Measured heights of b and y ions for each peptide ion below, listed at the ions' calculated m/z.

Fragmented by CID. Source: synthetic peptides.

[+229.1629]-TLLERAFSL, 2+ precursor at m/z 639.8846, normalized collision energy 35
219.134	14 y2
331.218	35 b1
366.202	2 y3
418.237	2 y7^2
421.768	85 b5^2
437.239	2 y4
444.302	48 b2
457.287	28 b6^2
474.779	2 y8^2
530.821	72 b7^2
557.386	60 b3
574.337	100 b8^2
593.341	84 y5
686.429	96 b4
722.383	28 y6
835.467	53 y7
842.530	3 b5
913.567	5 b6
948.551	71 y8
1060.635	10 b7
1147.667	2 b8

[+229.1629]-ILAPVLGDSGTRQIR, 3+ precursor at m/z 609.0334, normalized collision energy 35
175.119	2 y1
288.203	1 y2
343.254	7 b1
365.720	1 y6^2
409.236	100 y7^2
416.262	3 y3
456.338	8 b2
466.749	2 y8^2
495.260	1 y9^2
527.375	26 b3
551.802	2 y10^2
624.428	1 b4
649.862	10 y12^2
685.381	9 y13^2
705.419	4 b12^2
723.497	19 b5
741.923	25 y14^2
769.449	10 b13^2
817.464	6 y7
825.991	20 b14^2
836.581	10 b6
893.602	1 b7
1008.629	23 b8

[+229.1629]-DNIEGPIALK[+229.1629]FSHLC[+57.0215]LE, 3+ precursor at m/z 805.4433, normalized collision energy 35
345.197	5 b1
421.175	7 y3
459.240	5 b2
534.259	5 y4
572.324	10 b3
671.318	31 y5
688.384	98 y9^2
701.367	26 b4
723.902	5 y10^2
755.456	90 b10^2
758.350	43 y6
828.990	64 b11^2
857.482	14 y13^2
872.506	100 b12^2
905.419	14 y7
922.003	2 y14^2
941.035	86 b13^2
968.525	10 b7
997.577	57 b14^2
1035.566	7 y16^2
1039.562	10 b8
1077.593	2 b15^2
1152.646	5 b9
1262.677	5 y8

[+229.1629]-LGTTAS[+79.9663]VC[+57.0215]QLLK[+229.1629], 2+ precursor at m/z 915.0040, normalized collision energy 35
343.254	22 b1
376.276	100 y1
400.276	12 b2
489.360	42 y2
501.323	22 b3
602.371	54 b4
664.846	2 y9^2
673.408	51 b5
715.370	10 y10^2
730.502	23 y4
743.881	7 y11^2
840.407	11 b6
890.533	60 y5
939.475	2 b7
989.602	79 y6
1099.506	7 b8
1156.600	28 y7
1227.564	20 b9
1328.685	10 y9
1340.648	14 b10
1429.732	3 y10
1453.732	29 b11
1486.754	14 y11

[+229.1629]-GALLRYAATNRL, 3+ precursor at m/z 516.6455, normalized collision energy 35
370.753	100 b5^2
402.246	17 y3
452.284	33 b6^2
471.313	67 b3
487.803	83 b7^2
503.294	50 y4
523.321	33 b8^2
573.845	17 b9^2
574.331	67 y5
584.397	33 b4
630.867	33 b10^2
631.372	50 y11^2
645.368	50 y6
808.431	67 y7

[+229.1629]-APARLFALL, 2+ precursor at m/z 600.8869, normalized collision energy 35
245.186	4 y2
301.207	36 b1
313.203	12 b4^2
369.745	4 b5^2
443.279	11 b6^2
469.297	5 b3
478.798	48 b7^2
535.340	98 b8^2
625.398	2 b4
732.477	2 y6
803.514	1 y7
885.551	3 b6
900.567	100 y8
956.588	10 b7
1069.672	4 b8

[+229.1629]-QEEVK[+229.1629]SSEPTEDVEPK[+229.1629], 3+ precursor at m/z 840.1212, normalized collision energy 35
358.229	4 b1
376.276	8 y1
473.328	66 y2
487.271	6 b2
536.824	11 b5^2
572.308	2 y8^2
580.340	6 b6^2
602.371	8 y3
616.314	11 b3
623.856	13 b7^2
680.346	6 y10^2
688.377	83 b8^2
701.440	26 y4
715.382	5 b4
736.904	7 b9^2
787.427	11 b10^2
816.466	10 y5
851.949	10 b11^2
902.491	7 y12^2
909.462	100 b12^2
945.509	6 y6
952.025	9 y13^2
958.996	24 b13^2
1016.546	8 y14^2
1023.518	66 b14^2
1046.557	3 y7
1072.044	3 b15^2
1072.640	7 b5
1081.068	10 y15^2
1143.609	27 y8
1159.672	2 b6
1246.704	1 b7
1272.652	2 y9
1359.684	2 y10
1375.747	8 b8
1446.716	2 y11
1817.917	1 b12

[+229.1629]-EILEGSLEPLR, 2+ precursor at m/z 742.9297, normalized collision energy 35
288.203	2 y2
359.213	39 b1
385.256	55 y3
472.297	35 b2
514.298	4 y4
585.381	32 b3
627.382	7 y5
714.424	92 b4
771.445	74 b5
858.477	22 b6
900.479	30 y8
971.561	19 b7
1013.563	42 y9
1100.604	100 b8
1126.647	38 y10
1197.656	7 b9
1310.740	12 b10

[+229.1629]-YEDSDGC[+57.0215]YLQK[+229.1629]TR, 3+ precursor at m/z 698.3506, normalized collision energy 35
393.234	3 b1
519.319	1 y6^2
522.276	4 b2
599.334	2 y7^2
627.845	100 y8^2
633.424	2 y3
637.303	26 b3
685.358	4 y9^2
724.335	1 b4
728.874	51 y10^2
761.483	1 y4
786.388	8 y11^2
839.362	37 b5
850.909	5 y12^2
874.567	2 y5
896.383	2 b6
909.443	2 b11^2
959.966	9 b12^2
1037.630	2 y6
1056.414	3 b7
1219.478	2 b8
1254.683	2 y8

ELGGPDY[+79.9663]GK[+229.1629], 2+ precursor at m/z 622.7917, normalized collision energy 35
376.276	13 y1
433.297	76 y2
444.707	99 y5^2
473.218	56 y6^2
501.728	100 y7^2
558.270	6 y8^2
569.257	3 b6
676.327	23 y3
791.354	5 y4
812.286	6 b7
869.308	2 b8
888.407	9 y5
945.428	3 y6
1002.450	3 y7

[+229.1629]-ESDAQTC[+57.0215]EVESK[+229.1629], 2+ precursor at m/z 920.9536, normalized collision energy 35
359.213	11 b1
376.276	9 y1
446.245	8 b2
463.308	29 y2
561.272	100 b3
592.350	24 y3
632.309	14 b4
691.419	24 y4
760.367	29 b5
820.461	6 y5
861.415	8 b6
980.492	17 y6
1021.446	7 b7
1081.540	27 y7
1150.488	23 b8
1209.598	9 y8
1249.557	22 b9
1280.635	99 y9
1378.599	32 b10
1395.662	8 y10
1465.631	4 b11
1482.694	22 y11

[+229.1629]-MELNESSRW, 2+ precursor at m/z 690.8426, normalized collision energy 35
361.198	24 y2
490.253	59 b2
535.262	71 y4
588.798	100 b8^2
603.337	29 b3
664.305	12 y5
717.380	35 b4
778.348	24 y6
846.423	94 b5
891.432	53 y7
933.455	29 b6
1020.474	59 y8